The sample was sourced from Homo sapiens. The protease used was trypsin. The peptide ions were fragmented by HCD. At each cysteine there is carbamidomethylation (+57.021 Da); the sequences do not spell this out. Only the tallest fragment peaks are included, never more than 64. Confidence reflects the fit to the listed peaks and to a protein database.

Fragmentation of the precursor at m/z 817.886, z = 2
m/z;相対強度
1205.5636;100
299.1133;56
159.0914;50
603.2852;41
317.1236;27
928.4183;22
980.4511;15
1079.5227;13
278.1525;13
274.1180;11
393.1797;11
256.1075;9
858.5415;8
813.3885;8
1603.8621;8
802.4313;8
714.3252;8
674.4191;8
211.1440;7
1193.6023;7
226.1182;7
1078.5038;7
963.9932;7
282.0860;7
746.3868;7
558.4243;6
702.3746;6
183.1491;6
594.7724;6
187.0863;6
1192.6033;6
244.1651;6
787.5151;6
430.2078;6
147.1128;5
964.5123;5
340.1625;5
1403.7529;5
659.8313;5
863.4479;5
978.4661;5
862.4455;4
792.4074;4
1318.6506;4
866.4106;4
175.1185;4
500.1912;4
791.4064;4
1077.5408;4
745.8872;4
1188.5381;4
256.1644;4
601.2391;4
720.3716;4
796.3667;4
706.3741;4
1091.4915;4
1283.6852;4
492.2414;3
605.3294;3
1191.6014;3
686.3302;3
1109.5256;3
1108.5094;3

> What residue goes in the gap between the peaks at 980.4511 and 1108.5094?
gap=128.0583; residue=glutamine (Q); residue mass=128.0586

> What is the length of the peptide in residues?
13 residues.

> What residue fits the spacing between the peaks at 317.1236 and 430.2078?
The gap comes to 113.0842. The residue that fits is leucine or isoleucine (L/I), residue mass 113.0841.

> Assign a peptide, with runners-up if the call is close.
(+43.01)-SWLPQNCTLVDMK 0.99

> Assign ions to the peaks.
y1: 147.1128
y2: 278.1525
y3: 393.1797
y5: 605.3294
y6: 706.3741
y7: 866.4106
y8: 980.4511
y9: 1108.5094
y10: 1205.5636
y10++: 603.2852
y11: 1318.6506
y11++: 659.8313
b2: 317.1236
b3: 430.2078
y9-NH3: 1091.4915
y10-NH3: 1188.5381
y10-NH3++: 594.7724
b2-H2O: 299.1133
internal-LP-CO: 183.1491
internal-LP: 211.1440
internal-PQ: 226.1182
internal-PQN: 340.1625
internal-PQNC: 500.1912
internal-PQNCT: 601.2391
internal-PQNCTL: 714.3252
imm(W): 159.0914

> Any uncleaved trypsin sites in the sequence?
Missed sites: 0.

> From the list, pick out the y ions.
y1, y2, y3, y5, y6, y7, y8, y9, y10 and y11.